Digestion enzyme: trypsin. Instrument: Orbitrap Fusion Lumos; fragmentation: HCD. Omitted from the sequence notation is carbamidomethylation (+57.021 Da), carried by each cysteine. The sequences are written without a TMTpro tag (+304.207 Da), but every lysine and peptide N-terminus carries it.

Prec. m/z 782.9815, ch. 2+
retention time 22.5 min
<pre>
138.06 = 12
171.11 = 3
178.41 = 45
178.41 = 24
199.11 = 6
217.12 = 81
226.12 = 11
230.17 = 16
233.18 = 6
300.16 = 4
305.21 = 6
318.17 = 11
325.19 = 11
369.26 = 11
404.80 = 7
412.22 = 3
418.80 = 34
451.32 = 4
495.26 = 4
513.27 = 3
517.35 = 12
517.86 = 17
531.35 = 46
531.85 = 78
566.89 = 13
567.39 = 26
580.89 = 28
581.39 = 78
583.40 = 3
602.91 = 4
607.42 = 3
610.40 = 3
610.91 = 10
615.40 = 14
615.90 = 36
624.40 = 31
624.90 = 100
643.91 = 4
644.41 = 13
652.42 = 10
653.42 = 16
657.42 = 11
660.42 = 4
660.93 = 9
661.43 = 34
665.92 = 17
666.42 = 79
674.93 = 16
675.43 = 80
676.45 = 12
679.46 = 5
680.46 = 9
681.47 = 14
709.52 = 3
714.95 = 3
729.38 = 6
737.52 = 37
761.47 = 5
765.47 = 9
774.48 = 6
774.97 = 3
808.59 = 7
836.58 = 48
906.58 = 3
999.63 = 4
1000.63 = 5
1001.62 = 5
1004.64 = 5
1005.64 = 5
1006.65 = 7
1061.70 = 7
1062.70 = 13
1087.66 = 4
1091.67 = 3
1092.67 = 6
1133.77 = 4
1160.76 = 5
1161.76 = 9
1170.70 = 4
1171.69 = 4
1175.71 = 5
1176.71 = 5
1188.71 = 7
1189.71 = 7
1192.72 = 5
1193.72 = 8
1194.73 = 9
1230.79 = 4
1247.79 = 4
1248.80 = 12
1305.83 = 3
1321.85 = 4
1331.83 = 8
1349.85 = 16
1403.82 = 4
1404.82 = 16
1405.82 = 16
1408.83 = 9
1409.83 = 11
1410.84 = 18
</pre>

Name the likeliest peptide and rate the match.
{"KVPQVSTPT": "98%"}

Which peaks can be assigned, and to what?
| m/z | ion |
|---|---|
| 199.11 | y2-18 |
| 217.12 | y2 |
| 300.16 | y3-18 |
| 305.21 | tag ion |
| 318.17 | y3 |
| 325.19 | int. VPQ |
| 412.22 | int. PQVS |
| 513.27 | int. PQVST |
| 531.35 | b4^2+ |
| 580.89 | b5^2+ |
| 615.40 | b6-18^2+ |
| 624.40 | b6^2+ |
| 665.92 | b7-18^2+ |
| 674.93 | b7^2+ |
| 709.52 | a1 |
| 729.38 | y7 |
| 737.52 | b1 |
| 808.59 | a2 |
| 836.58 | b2 |
| 1061.70 | b4 |
| 1160.76 | b5 |
| 1247.79 | b6 |

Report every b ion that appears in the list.
b1, b2, b4, b5, b6 and b7.